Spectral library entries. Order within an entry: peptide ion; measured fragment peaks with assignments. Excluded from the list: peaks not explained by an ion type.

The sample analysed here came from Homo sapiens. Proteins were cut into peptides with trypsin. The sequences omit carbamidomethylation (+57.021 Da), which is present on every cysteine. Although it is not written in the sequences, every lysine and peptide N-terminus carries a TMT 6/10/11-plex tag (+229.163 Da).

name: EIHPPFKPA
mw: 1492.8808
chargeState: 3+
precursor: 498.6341
peaks:
- [110.071, 686, "H immonium"]
- [120.081, 106, "F immonium"]
- [187.108, 488, "y2"]
- [230.170, 919, "tag ion"]
- [359.213, 807, "b1"]
- [444.303, 349, "a2"]
- [472.295, 999, "b2"]
- [544.363, 136, "y3"]
- [581.360, 215, "a3"]
- [609.360, 359, "b3"]
- [788.485, 206, "y5"]
How sure: 99%